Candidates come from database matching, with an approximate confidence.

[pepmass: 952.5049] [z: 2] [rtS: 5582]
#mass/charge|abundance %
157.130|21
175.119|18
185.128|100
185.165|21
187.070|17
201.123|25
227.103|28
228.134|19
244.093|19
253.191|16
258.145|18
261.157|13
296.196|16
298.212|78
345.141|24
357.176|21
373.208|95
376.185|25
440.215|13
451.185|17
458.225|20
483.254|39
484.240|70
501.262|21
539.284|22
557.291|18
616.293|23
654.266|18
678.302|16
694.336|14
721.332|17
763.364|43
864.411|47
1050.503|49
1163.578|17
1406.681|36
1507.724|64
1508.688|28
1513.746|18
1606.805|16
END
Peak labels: 373.208 (y3 +PEK), 501.262 (y4 +Q), 616.293 (y5 +D), 763.364 (y6 +F), 864.411 (y7 +T), 1050.503 (y9 +VS), 1163.578 (y10 +I), 1406.681 (y13 +GGE), 1507.724 (y14 +T), 1606.805 (y15 +V), 185.128 (b2 +LA), 298.212 (b3 +L), 258.145 (y2-H2O), 483.254 (y4-H2O), 484.240 (y4-NH3), 187.070 (int(GE)), 201.123 (int(VT)), 227.103 (int(PE)), 244.093 (int(DQ)), 345.141 (int(TGGE)), 357.176 (int(GGEI)), 451.185 (int(STFD))
Match: LALVTGGEIVSTFDQPEK, secure
Modifications: none; Formula: C85H138N20O29; Explained intensity: 72%; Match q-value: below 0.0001; From protein: T-complex protein 1 subunit beta (g.11956, A0A1B6GB87); Neutral mass: 1902.995 Da

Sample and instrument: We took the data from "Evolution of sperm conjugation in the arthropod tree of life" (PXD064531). Recorded for this sample: organism: Cuerna striata; material: spermatostyles (pooled from several males); extract: SDS-PAGE gel slice, in-gel tryptic digest; fraction: gel slice 2. Protease: trypsin. Measured on Orbitrap Fusion Lumos.